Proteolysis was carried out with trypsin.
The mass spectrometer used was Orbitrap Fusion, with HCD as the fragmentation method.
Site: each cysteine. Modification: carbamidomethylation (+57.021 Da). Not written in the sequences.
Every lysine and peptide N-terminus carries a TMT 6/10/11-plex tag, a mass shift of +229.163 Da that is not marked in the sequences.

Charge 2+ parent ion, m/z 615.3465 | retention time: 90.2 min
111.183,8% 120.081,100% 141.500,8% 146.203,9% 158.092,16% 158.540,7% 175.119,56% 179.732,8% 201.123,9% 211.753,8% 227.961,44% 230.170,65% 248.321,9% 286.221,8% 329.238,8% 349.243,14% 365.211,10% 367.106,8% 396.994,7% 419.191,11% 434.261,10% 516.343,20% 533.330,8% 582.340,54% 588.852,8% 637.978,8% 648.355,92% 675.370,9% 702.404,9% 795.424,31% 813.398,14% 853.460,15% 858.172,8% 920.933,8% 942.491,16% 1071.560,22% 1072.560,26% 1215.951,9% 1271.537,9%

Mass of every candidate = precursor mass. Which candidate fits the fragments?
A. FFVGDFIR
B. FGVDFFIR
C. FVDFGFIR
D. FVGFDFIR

B
Matched ions (b and y): 4 for A, 8 for B, 4 for C and 5 for D.

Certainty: very strong
Peak labels: [(120.081, "imm(F)"), (648.355, "b4"), (230.170, "cleaved tag"), (175.119, "y1"), (582.340, "y4"), (795.424, "b5"), (942.491, "b6"), (158.092, "y1-NH3"), (853.460, "y7"), (349.243, "a1"), (419.191, "internal GVDF"), (434.261, "b2"), (533.330, "b3")]